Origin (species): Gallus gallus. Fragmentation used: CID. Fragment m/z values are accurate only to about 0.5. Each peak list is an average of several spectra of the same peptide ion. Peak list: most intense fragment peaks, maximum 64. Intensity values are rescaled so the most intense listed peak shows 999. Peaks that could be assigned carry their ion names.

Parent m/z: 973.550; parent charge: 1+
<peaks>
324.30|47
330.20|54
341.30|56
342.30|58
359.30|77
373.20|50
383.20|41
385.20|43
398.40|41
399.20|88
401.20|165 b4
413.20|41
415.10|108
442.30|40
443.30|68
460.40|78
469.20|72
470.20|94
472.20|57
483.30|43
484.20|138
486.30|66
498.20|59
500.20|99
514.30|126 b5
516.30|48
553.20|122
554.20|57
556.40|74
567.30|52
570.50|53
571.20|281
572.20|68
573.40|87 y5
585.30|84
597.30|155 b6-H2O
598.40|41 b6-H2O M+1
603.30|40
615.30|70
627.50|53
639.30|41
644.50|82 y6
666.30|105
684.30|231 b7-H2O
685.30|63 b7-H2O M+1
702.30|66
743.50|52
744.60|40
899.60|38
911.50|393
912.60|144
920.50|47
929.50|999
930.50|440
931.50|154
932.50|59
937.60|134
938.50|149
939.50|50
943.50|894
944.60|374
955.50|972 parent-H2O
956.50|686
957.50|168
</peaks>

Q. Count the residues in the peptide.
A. It has 9 residues.

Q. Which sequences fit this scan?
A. MVVALTSPR
Chance of being right: 99%
Alternatives: nothing close

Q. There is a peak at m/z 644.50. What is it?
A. The ion y6 accounts for m/z 644.50: the last 6 residues (ALTSPR), charge 1+.

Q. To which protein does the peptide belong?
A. Vitellogenin-2 (VTG2, P02845), residues 1515 to 1523.